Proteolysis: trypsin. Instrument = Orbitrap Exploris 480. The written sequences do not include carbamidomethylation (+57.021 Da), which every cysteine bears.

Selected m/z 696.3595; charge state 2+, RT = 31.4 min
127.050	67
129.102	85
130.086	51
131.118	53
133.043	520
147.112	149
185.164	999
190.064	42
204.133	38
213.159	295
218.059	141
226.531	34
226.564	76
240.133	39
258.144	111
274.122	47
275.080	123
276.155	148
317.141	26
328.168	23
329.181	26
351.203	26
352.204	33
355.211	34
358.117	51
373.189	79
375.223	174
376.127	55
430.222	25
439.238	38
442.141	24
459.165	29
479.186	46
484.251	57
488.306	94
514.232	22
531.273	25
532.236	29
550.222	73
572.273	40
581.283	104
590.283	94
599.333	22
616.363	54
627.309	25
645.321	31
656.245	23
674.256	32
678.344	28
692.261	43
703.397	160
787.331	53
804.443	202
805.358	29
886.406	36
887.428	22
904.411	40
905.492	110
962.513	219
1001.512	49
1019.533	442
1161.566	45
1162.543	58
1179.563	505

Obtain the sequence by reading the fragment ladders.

For precursor m/z 696.3595 and charge 2+: neutral mass 1390.704 Da.

The y ions, taken from the C-terminus, build up from water plus a proton (19.018):
y1 147.112: +128.094 = K
y2 276.155: +129.043 = E
y3 375.223: +99.068 = V
y4 488.306: +113.083 = L/I
y5 616.363: +128.057 = Q
y6 703.397: +87.034 = S
y7 804.443: +101.046 = T
y8 905.492: +101.049 = T
y9 962.513: +57.021 = G
y10 1019.533: +57.020 = G
y11 1179.563: +160.030 = C(+57.02)
Last y -> MH+ (whole peptide): 212.15 = a gap (could be L/I + V, in either order)

b-ion ladder, read starting at the N-terminus, from a single proton (1.007):
b2 213.159: +212.152 = a gap (could be L/I + V, in either order)
b3 373.189: +160.030 = C(+57.02)
b 904.411: +531.222 = an unassigned stretch

These steps get as far as (212.152 Da)CGGTTSQLVEK, leaving the gaps open. Leu and Ile weigh the same, so both are written L.

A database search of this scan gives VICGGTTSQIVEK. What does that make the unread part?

212.152: VI, 212.152 by calculation
Peptide mass: 1390.713 Da (calculated).

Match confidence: high, 90%
Peak labels: 129.102: y1-H2O; 130.086: y1-NH3; 133.043: imm(C(cam)); 147.112: y1; 185.164: a2; 190.064: internal CG-CO; 213.159: b2; 218.059: internal CG; 258.144: y2-H2O; 274.122: internal IC; 275.080: internal CGG; 276.155: y2; 329.181: internal SQI; 352.204: y6++; 373.189: b3; 375.223: y3; 376.127: internal CGGT; 488.306: y4; 581.283: y11-H2O++; 590.283: y11++; 599.333: y5-NH3; 616.363: y5; 703.397: y6; 804.443: y7; 886.406: b9-H2O; 904.411: b9; 905.492: y8; 962.513: y9; 1019.533: y10; 1162.543: y11-NH3; 1179.563: y11